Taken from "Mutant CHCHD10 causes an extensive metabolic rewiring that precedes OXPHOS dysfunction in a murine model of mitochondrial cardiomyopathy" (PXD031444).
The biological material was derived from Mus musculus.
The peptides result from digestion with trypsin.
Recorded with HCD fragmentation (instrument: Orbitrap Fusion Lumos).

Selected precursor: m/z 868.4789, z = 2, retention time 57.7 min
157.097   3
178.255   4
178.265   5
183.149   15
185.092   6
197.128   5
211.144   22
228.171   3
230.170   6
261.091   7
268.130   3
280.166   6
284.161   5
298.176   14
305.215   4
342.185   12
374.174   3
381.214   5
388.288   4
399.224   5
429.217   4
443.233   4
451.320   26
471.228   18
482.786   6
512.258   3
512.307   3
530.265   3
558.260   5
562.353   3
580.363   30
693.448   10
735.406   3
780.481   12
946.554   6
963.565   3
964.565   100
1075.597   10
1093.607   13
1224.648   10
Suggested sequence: ITSPLMEPSSIEK[+304.2071] (prob. 99%)
Modified residues: a TMTpro tag on K13
Elemental formula: C70[13C]7H131N15[15N]2O25S
Calculated mass: 1734.9398 Da
Organism: Mus musculus
Precursor neutral mass: 1734.943 Da
Residues whose order the peaks leave open: I1-P4, P8-S9
Ions assigned: 157.097 = internal SP-CO | 183.149 = internal PL-CO | 185.092 = internal SP | 197.128 = b2-H2O | 211.144 = internal PL | 261.091 = internal ME | 280.166 = internal SPL-H2O | 284.161 = b3-H2O | 298.176 = internal SPL | 305.215 = cleaved tag | 342.185 = internal PLM | 374.174 = internal LME | 381.214 = b4-H2O | 399.224 = b4 | 429.217 = internal SPLM | 451.320 = y1 | 471.228 = internal PLME | 482.786 = y6++ | 512.307 = b5 | 562.353 = y2-H2O | 580.363 = y2 | 693.448 = y3 | 780.481 = y4 | 946.554 = y6-H2O | 964.565 = y6 | 1075.597 = y7-H2O | 1093.607 = y7 | 1224.648 = y8